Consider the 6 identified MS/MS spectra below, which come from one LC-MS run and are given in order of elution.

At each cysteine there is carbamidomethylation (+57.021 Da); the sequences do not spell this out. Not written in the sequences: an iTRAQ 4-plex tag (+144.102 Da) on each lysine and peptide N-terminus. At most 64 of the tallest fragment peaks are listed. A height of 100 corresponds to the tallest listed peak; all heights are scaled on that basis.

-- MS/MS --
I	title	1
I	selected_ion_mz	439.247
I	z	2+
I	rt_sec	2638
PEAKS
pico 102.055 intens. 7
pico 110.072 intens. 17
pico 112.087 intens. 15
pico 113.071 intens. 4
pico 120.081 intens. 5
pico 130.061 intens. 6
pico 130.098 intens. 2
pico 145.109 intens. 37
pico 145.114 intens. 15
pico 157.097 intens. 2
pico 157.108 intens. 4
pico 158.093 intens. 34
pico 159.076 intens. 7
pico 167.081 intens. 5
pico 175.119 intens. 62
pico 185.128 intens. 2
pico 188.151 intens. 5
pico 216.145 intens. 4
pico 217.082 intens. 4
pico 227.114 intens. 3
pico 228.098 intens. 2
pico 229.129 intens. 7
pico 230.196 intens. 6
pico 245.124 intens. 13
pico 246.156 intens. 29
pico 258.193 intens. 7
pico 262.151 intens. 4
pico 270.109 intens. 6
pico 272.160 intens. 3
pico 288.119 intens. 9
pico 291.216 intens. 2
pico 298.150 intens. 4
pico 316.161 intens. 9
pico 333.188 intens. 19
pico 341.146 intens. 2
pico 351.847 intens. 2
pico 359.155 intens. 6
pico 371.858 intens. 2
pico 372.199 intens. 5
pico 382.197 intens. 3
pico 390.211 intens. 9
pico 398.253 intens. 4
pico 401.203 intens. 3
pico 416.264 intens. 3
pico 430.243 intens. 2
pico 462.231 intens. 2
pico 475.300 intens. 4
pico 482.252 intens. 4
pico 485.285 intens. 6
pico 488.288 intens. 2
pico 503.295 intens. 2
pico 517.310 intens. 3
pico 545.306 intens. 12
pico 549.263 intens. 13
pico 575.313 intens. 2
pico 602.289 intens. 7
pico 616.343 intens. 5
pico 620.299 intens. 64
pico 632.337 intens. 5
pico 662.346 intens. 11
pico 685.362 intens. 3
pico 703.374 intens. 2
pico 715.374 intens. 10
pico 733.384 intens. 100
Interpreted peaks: 175.119 -> y1, 262.151 -> y2, 333.188 -> y3, 462.231 -> y4, 549.263 -> y5, 620.299 -> y6, 258.193 -> b1, 416.264 -> b3, 545.306 -> b4, 616.343 -> b5, 703.374 -> b6, 157.108 -> y1-H2O, 158.093 -> y1-NH3, 245.124 -> y2-NH3, 316.161 -> y3-NH3, 602.289 -> y6-H2O, 398.253 -> b3-H2O, 685.362 -> b6-H2O, 230.196 -> a1, 517.310 -> a4, 430.243 -> p-H2O++, 159.076 -> int. AS, 217.082 -> int. SE, 270.109 -> int. ASE-H2O, 288.119 -> int. ASE, 359.155 -> int. ASEA, 102.055 -> Imm-E, 112.087 -> Imm-R-NH3, 145.109 -> intact tag
Best candidate: IASEASR
How sure: 99%
Explained intensity: 56%

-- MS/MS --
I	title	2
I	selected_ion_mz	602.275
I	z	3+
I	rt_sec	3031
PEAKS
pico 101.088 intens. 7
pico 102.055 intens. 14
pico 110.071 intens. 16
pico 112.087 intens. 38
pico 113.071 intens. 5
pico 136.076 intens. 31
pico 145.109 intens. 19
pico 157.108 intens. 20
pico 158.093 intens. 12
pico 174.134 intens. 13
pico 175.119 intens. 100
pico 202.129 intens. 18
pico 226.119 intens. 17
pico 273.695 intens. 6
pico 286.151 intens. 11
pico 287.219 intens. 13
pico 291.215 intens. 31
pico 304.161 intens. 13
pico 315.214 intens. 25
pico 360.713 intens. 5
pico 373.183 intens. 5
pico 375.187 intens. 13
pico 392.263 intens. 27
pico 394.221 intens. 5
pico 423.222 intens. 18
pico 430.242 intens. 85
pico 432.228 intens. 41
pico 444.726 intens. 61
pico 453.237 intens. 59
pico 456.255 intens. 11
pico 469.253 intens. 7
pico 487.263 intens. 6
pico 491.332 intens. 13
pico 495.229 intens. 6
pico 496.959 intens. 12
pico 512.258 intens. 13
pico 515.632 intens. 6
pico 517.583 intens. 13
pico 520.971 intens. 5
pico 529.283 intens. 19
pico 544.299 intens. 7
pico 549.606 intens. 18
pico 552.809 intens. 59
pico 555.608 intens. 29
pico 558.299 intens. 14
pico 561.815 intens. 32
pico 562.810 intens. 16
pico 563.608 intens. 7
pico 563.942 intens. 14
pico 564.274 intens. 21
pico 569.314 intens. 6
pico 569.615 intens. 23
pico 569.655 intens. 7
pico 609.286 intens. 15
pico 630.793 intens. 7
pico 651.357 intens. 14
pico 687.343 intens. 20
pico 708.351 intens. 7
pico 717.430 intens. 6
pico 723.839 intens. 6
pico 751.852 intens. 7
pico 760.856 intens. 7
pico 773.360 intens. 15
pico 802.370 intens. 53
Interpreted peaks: 175.119 -> y1, 304.161 -> y2, 202.129 -> b1, 315.214 -> b2, 430.242 -> b3, 558.299 -> b4, 687.343 -> b5, 802.370 -> b6, 157.108 -> y1-H2O, 158.093 -> y1-NH3, 286.151 -> y2-H2O, 529.283 -> y4-H3PO4, 453.237 -> y7-H3PO4++, 174.134 -> a1, 287.219 -> a2, 569.615 -> p-H3PO4+++, 102.055 -> Imm-E, 112.087 -> Imm-R-NH3, 136.076 -> Imm-Y, 145.109 -> intact tag
Best candidate: GLDQEDYGRS[+79.9663]RER
How sure: 99%
Explained intensity: 48% | Taxon: Mus musculus

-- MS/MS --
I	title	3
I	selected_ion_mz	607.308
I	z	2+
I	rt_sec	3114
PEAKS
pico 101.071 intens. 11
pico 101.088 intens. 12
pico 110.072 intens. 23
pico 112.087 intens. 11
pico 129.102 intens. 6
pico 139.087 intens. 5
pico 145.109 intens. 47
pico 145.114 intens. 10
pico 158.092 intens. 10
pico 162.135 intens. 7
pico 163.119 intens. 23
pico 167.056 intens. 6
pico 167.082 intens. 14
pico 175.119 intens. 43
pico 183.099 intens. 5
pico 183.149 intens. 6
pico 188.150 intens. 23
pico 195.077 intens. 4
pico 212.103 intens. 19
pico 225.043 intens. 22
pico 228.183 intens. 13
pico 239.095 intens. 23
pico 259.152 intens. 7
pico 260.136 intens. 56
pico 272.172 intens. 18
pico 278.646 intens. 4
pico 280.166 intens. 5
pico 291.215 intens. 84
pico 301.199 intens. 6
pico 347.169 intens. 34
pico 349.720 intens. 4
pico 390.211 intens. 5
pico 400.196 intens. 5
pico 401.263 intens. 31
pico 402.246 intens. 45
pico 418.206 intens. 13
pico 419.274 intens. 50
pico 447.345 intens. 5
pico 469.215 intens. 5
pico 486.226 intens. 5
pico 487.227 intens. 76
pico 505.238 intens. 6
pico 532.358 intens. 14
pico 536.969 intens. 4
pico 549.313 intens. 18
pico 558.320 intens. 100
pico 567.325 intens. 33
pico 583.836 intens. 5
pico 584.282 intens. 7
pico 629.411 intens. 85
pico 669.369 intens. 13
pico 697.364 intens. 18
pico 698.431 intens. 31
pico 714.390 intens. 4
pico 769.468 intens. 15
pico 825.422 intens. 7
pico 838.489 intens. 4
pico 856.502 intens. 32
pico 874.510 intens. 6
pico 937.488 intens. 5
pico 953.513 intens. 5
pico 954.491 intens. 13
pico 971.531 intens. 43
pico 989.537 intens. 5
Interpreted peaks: 291.215 -> y1, 419.274 -> y2, 532.358 -> y3, 629.411 -> y4, 260.136 -> b1, 347.169 -> b2, 418.206 -> b3, 401.263 -> y2-H2O, 402.246 -> y2-NH3, 698.431 -> y5-H3PO4, 349.720 -> y5-H3PO4++, 769.468 -> y6-H3PO4, 856.502 -> y7-H3PO4, 400.196 -> b3-H2O, 487.227 -> b4-H3PO4, 584.282 -> b5-H3PO4, 697.364 -> b6-H3PO4, 825.422 -> b7-H3PO4, 390.211 -> a3, 558.320 -> p-H3PO4++, 101.071 -> Imm-Q, 145.109 -> intact tag
Best candidate: DSAS[+79.9663]PIQK
How sure: 99%
Explained intensity: 60% | Taxon: Mus musculus

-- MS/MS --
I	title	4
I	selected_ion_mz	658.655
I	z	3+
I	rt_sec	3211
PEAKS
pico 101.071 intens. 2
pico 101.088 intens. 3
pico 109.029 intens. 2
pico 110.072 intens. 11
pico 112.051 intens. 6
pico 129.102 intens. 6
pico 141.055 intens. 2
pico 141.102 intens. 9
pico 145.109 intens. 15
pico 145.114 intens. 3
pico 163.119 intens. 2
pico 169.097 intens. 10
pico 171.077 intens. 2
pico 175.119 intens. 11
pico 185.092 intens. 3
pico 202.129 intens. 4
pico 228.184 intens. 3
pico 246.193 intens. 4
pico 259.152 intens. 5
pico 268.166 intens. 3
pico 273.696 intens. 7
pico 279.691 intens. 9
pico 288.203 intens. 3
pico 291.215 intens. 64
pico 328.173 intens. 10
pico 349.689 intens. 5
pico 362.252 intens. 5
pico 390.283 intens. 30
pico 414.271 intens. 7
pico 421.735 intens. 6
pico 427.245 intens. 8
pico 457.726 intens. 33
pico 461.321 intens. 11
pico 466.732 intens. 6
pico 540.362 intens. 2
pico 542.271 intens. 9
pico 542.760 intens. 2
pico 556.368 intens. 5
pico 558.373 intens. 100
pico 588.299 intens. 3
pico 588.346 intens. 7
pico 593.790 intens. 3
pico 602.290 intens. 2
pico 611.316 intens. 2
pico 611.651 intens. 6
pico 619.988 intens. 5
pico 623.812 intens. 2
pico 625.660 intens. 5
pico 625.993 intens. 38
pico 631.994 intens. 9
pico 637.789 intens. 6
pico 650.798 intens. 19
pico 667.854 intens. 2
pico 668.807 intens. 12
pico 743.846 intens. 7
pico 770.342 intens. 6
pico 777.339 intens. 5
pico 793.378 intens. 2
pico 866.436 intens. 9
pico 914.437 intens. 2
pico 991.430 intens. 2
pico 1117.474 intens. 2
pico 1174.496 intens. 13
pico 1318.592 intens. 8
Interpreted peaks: 291.215 -> y1, 390.283 -> y2, 461.321 -> y3, 558.373 -> y4, 279.691 -> y4++, 667.854 -> y11++, 202.129 -> b1, 259.152 -> b2, 540.362 -> y4-H2O, 328.173 -> b3-H3PO4, 427.245 -> b4-H3PO4, 542.271 -> b5-H3PO4, 349.689 -> b6-H3PO4++, 914.437 -> b8-H3PO4, 457.726 -> b8-H3PO4++, 602.290 -> b11-H3PO4++, 1318.592 -> b12-H3PO4, 743.846 -> b14-H3PO4++, 793.378 -> b15-H3PO4++, 625.993 -> p-H3PO4+++, 141.102 -> int. PA-CO, 169.097 -> int. PA, 268.166 -> int. PAV, 145.109 -> intact tag
Best candidate: GGS[+79.9663]VDRTDTSTDPAVK
How sure: 99%
Explained intensity: 64% | Taxon: Mus musculus

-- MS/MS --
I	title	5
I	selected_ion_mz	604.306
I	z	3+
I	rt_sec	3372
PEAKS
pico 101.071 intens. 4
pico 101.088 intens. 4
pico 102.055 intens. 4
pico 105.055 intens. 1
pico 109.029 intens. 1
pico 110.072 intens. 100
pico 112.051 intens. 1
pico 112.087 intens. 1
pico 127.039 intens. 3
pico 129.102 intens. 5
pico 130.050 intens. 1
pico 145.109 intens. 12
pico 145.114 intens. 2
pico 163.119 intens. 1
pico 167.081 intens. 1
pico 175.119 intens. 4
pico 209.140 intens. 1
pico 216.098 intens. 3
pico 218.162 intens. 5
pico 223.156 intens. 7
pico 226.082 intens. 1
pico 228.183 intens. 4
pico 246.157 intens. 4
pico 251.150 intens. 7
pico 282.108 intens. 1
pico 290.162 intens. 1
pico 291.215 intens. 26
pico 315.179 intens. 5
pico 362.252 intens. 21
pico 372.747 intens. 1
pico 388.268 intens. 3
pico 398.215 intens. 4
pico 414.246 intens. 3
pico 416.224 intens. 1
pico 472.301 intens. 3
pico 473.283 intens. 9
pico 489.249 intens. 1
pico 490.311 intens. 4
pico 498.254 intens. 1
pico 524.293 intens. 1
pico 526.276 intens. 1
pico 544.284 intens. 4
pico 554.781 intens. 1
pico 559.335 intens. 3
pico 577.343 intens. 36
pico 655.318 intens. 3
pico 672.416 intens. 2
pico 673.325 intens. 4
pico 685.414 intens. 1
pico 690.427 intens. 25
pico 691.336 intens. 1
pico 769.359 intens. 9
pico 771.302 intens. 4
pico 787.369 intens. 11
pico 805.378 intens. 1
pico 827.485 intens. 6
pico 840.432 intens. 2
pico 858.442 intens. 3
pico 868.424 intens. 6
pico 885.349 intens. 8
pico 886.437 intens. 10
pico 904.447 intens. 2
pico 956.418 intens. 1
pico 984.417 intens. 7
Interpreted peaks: 291.215 -> y1, 362.252 -> y2, 490.311 -> y3, 577.343 -> y4, 690.427 -> y5, 827.485 -> y6, 414.246 -> y6++, 246.157 -> b1, 771.302 -> b5, 885.349 -> b6, 984.417 -> b7, 472.301 -> y3-H2O, 473.283 -> y3-NH3, 559.335 -> y4-H2O, 672.416 -> y5-H2O, 315.179 -> b2-H3PO4, 416.224 -> b3-H3PO4, 544.284 -> b4-H3PO4, 673.325 -> b5-H3PO4, 787.369 -> b6-H3PO4, 886.437 -> b7-H3PO4, 218.162 -> a1, 956.418 -> a7, 216.098 -> int. SQ, 223.156 -> int. HL-CO, 251.150 -> int. HL, 101.071 -> Imm-Q, 102.055 -> Imm-E, 110.072 -> Imm-H, 145.109 -> intact tag
Best candidate: TS[+79.9663]TQENVHLSQAK
How sure: 85%
Could also be: TST[+79.9663]QENVHLSQAK (confidence 15%)
The doubt is over which residue is modified.
Explained intensity: 81% | Taxon: Mus musculus

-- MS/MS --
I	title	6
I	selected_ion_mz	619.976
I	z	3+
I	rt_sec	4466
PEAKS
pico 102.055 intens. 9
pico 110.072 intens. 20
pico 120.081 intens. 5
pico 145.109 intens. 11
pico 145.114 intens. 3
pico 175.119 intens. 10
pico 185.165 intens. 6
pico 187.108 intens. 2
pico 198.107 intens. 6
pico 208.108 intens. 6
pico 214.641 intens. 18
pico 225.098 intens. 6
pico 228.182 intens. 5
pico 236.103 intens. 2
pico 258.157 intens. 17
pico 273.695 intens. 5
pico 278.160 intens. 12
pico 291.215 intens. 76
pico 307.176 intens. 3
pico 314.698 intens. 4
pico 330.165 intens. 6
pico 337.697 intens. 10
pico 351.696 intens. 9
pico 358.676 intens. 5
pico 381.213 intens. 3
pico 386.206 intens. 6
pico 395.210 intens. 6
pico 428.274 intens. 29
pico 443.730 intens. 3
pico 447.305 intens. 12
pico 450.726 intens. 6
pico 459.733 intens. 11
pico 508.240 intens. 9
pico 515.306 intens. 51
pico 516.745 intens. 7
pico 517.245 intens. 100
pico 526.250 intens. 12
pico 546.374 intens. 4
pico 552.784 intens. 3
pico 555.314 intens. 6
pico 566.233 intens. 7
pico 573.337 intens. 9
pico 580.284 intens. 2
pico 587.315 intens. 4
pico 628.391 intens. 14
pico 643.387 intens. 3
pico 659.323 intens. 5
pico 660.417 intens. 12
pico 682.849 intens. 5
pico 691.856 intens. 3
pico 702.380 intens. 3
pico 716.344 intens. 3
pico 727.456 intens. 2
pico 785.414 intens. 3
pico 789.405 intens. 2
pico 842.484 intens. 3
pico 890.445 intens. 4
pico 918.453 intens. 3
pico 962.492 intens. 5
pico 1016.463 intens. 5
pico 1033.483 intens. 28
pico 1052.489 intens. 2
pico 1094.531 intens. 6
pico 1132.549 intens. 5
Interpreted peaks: 291.215 -> y1, 428.274 -> y2, 214.641 -> y2++, 515.306 -> y3, 258.157 -> y3++, 628.391 -> y4, 314.698 -> y4++, 727.456 -> y5, 842.484 -> y6, 566.233 -> b8++, 555.314 -> b4-H3PO4, 278.160 -> b4-H3PO4++, 702.380 -> b5-H3PO4, 351.696 -> b5-H3PO4++, 789.405 -> b6-H3PO4, 395.210 -> b6-H3PO4++, 918.453 -> b7-H3PO4, 459.733 -> b7-H3PO4++, 1033.483 -> b8-H3PO4, 517.245 -> b8-H3PO4++, 1132.549 -> b9-H3PO4, 587.315 -> p-H3PO4+++, 225.098 -> int. SH, 102.055 -> Imm-E, 110.072 -> Imm-H, 120.081 -> Imm-F, 145.109 -> intact tag
Best candidate: RQGS[+79.9663]FSEDVISHK
How sure: 99%
Explained intensity: 70% | Taxon: Mus musculus

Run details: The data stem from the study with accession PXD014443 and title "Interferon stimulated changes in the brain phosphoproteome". The origin of the sample is Mus musculus. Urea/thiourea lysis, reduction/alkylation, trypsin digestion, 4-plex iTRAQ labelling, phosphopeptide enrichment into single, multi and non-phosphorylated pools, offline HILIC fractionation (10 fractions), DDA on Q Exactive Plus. Conditions of this sample: material: primary astrocytes; extract: singly phosphorylated peptides; fraction: 2. Digestion of the proteins employed trypsin.